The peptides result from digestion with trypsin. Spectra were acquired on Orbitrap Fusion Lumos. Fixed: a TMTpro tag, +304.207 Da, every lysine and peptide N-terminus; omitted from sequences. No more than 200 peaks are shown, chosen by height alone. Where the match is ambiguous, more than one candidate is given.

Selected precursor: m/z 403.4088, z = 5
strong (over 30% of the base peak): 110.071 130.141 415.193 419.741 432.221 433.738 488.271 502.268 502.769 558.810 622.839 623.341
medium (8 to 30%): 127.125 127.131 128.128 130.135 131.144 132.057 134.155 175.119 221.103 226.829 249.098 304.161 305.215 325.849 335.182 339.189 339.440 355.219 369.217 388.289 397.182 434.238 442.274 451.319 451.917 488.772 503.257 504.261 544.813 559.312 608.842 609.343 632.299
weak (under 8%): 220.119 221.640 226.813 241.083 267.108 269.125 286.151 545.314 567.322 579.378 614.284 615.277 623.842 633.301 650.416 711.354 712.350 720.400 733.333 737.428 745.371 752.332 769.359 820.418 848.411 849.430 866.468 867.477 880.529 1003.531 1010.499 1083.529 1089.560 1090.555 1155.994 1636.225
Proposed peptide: RFEEHLQHEAQER
Certainty: high
Modifications: only the fixed ones; Molecular formula: C80[13C]7H134N26[15N]2O27; Precursor mass error: -3.6 ppm; Matched intensity: 69%; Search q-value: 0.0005
Peak annotations: 110.071: H immonium, 502.268: b5^2+, 622.839: b7^2+, 433.738: b4^2+, 558.810: b6^2+, 623.341: b7^2+ iso1, 502.769: b5^2+ iso1, 415.193: y3-NH3, 432.221: y3, 130.141: reporter, 503.257: y4, 304.161: y2, 559.312: b6^2+ iso1, 131.144: reporter, 175.119: y1, 127.131: reporter, 134.155: reporter, 127.125: reporter, 128.128: reporter, 632.299: y5, 504.261: y4 iso1, 369.217: b3^2+, 249.098: EH-H2O internal, 305.215: intact tag, 434.238: b4^2+ iso1, 335.182: b5^3+, 130.135: reporter, 614.284: y5-H2O, 623.842: b7^2+ iso2, 769.359: y6, 633.301: y5 iso1, 615.277: y5-NH3, 866.468: b4, 267.108: EH internal, 1003.531: b5, 286.151: y2-H2O, 720.400: b3-NH3, 867.477: b4 iso1, 752.332: y6-NH3, 737.428: b3, 1010.499: y8